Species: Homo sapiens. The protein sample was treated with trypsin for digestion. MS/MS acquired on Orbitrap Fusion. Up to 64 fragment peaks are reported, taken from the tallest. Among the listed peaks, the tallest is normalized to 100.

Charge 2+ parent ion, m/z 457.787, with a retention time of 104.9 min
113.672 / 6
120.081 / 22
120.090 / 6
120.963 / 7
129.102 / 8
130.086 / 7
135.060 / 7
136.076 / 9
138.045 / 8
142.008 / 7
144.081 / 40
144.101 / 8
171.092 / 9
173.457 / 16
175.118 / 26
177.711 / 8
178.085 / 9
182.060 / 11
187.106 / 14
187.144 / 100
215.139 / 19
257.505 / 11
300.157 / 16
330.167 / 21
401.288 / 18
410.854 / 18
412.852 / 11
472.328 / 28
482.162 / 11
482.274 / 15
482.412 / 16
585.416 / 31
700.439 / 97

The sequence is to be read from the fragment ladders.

For the precursor at m/z 457.787 in charge state 2+, the neutral mass is 913.559 Da.

y series, reading in from the C-terminus, initial value water plus a proton (19.018):
y1 175.118: +156.100 = R
y3 401.288: +226.170 = perhaps L/I + L/I
y4 472.328: +71.040 = A
y5 585.416: +113.088 = L/I
y6 700.439: +115.023 = D
From the final y ion to the whole peptide (MH+): 214.13 = maybe L/I + T; order not shown

b series from the N-terminal end, starting value H+ (1.007):
b2 215.139: +214.132 = maybe L/I + T; order not shown
b3 330.167: +115.028 = D

From these steps alone: [gap 214.132]DLA[gap 226.170]R. Leu and Ile weigh the same, so both are written L.

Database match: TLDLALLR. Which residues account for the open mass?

214.132 Da is TL, whose residues add up to 214.132.
226.170 Da is LL, whose residues add up to 226.168.
Peptide mass: 913.560 Da (calculated).

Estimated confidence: very strong
Annotation:
m/z 175.118: y1
m/z 187.144: a2
m/z 215.139: b2
m/z 300.157: int DLA
m/z 330.167: b3
m/z 401.288: y3
m/z 472.328: y4
m/z 585.416: y5
m/z 700.439: y6